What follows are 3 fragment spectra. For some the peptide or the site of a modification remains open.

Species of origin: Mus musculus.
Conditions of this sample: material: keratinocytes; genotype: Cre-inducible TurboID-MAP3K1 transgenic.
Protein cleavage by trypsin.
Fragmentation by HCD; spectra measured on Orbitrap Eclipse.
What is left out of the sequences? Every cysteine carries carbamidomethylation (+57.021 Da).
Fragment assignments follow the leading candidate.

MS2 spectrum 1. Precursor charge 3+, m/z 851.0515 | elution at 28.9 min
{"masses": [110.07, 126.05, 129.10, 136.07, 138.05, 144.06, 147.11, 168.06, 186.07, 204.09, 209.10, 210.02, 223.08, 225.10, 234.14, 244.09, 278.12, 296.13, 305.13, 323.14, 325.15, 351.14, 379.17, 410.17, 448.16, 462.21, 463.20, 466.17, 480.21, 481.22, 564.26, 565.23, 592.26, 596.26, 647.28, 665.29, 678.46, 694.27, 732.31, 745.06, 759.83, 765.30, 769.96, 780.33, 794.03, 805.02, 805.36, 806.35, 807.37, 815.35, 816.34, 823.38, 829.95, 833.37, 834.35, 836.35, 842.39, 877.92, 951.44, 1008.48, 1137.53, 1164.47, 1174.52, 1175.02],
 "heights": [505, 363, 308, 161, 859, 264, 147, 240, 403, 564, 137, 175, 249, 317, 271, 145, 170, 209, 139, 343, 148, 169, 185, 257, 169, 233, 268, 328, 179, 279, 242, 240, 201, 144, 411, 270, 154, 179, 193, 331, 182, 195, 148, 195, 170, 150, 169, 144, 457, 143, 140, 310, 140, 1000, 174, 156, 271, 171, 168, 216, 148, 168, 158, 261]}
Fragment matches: -
Interpretation: no reliable match

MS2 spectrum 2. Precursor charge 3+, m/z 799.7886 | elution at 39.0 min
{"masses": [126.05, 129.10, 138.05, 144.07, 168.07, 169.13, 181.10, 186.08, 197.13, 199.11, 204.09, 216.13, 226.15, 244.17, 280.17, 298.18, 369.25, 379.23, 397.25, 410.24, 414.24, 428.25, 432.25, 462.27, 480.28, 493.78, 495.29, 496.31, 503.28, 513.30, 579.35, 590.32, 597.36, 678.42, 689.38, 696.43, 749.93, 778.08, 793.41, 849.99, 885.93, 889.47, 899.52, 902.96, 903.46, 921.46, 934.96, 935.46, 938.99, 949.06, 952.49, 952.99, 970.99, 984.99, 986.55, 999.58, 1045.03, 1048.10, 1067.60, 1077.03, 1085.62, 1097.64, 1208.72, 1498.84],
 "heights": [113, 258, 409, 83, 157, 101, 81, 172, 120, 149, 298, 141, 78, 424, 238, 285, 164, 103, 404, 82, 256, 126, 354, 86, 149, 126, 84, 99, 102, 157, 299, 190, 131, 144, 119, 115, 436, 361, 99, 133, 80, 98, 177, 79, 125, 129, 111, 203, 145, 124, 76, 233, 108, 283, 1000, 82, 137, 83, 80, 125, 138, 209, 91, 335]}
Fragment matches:
y4	432.25
y5	503.28
y6	590.32
y7	689.38
y10	986.55
y10(2+)	493.78
y11	1085.62
y15	1498.84
y15(2+)	749.93
y17(2+)	849.99
y18(2+)	899.52
y19(2+)	949.06
y20(2+)	999.58
y21(2+)	1048.10
b2	197.13
b3	298.18
b4	397.25
b5	496.31
b6	597.36
b7	696.43
b12	1208.72
y1-H2O	129.10
y2-H2O	216.13
y4-H2O	414.24
y11-H2O	1067.60
b3-H2O	280.17
b4-H2O	379.23
b6-H2O	579.35
b7-H2O	678.42
a2	169.13
a4	369.25
ox HexNAc fragment	138.05
ox HexNAc fragment	144.07
ox HexNAc-2H2O	168.07
ox HexNAc-H2O	186.08
ox HexNAc	204.09
Y0(2+)	1097.64
PT-H2O internal	181.10
PT internal	199.11
PTSKV internal	513.30
Interpretation: VPTVVTVPTSKVPTVVSAPTSK, carrying O-linked sugar of composition HexNAc1 (+203.079 Da) at an undetermined site
Confidence: 0.90

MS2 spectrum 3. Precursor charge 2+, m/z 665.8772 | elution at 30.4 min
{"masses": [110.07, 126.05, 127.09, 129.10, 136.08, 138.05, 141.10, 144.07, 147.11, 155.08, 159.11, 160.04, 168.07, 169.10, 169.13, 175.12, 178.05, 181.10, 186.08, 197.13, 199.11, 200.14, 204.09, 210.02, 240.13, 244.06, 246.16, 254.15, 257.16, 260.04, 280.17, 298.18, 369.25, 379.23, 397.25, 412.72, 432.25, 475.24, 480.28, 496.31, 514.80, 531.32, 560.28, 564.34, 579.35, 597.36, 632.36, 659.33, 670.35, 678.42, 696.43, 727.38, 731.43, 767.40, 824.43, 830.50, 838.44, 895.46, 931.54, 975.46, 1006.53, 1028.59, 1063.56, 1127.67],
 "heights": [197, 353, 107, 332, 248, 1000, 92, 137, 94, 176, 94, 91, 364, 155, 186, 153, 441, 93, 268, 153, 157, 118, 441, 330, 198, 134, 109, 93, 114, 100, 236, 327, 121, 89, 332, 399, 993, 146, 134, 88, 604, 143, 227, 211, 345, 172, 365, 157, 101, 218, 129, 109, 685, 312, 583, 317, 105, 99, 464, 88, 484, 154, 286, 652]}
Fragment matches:
y1	147.11
y4	432.25
y5	531.32
y6	632.36
y7	731.43
y8	830.50
y9	931.54
y10	1028.59
y10(2+)	514.80
b2	197.13
b3	298.18
b4	397.25
b5	496.31
b6	597.36
b7	696.43
y1-H2O	129.10
b3-H2O	280.17
b4-H2O	379.23
b6-H2O	579.35
b7-H2O	678.42
a2	169.13
a4	369.25
ox HexNAc fragment	138.05
ox HexNAc fragment	144.07
ox HexNAc-2H2O	168.07
ox HexNAc-H2O	186.08
ox HexNAc	204.09
Y0(2+)	564.34
Y0	1127.67
PT-H2O internal	181.10
PT internal	199.11
Interpretation: VPTVVTVPTSK with O-linked sugar of composition HexNAc1 (+203.079 Da); the site is not settled
Confidence: 0.90